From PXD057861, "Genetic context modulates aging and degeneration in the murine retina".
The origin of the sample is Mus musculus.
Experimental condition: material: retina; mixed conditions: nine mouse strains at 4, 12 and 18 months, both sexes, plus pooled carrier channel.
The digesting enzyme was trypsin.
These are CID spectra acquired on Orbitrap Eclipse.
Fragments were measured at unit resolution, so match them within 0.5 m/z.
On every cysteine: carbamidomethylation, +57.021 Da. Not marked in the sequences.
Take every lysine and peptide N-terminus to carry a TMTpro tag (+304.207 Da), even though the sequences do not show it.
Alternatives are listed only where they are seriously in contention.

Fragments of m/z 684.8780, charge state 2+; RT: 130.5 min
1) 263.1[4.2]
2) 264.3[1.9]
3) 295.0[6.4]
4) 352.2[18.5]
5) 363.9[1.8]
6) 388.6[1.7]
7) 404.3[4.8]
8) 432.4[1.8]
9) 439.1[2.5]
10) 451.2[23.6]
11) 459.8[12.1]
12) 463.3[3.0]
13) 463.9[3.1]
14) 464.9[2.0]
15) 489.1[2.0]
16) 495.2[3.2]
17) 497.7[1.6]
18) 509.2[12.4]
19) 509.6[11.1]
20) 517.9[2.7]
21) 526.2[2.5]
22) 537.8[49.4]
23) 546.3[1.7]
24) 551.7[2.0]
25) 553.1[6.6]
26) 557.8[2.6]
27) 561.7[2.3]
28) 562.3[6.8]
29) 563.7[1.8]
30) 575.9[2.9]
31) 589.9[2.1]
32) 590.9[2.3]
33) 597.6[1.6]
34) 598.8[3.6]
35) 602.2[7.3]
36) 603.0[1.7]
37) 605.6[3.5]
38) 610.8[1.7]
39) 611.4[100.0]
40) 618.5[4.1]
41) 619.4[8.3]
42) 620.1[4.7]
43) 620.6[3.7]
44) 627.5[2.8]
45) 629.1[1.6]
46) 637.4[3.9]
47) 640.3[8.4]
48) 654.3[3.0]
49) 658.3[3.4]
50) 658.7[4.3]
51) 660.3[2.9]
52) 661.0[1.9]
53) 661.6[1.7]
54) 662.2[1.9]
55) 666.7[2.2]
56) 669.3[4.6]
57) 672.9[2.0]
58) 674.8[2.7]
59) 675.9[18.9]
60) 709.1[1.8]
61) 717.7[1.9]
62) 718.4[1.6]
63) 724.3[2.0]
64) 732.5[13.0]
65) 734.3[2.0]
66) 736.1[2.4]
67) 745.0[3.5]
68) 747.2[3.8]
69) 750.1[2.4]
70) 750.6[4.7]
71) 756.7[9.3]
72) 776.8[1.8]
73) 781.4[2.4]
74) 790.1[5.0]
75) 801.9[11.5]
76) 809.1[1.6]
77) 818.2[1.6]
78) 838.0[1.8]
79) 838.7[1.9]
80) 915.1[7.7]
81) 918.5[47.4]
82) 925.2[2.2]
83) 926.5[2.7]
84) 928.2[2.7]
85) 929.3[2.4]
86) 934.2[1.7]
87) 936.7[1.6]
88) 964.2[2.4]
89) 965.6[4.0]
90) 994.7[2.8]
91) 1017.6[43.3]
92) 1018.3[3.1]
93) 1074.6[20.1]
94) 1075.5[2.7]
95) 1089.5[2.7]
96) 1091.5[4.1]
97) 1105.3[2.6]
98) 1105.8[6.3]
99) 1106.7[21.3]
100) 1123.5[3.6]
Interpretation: VLSGAWVGFE (0.99)
Molecular formula: C59[13C]7H98N12[15N]2O17 | Precursor error: +0.3 ppm | Intensity explained: 31% | Bonds covered: 5 of 9 | From protein: Beta-crystallin A4 (Cryba4, Q9JJV0) | Organism: Mus musculus | Peptide ends: one end was not made by the enzyme | Order taken from the database: L2-A5, F9-E10
Peak annotations: 918.5 [b6] | 1017.6 [b7] | 451.2 [y4] | 1074.6 [b8] | 675.9 [precursor-18(2+)] | 352.2 [y3] | 732.5 [b5] | 619.4 [y5-18] | 295.0 [y2] | 404.3 [b1] | 1075.5 [b8 13C]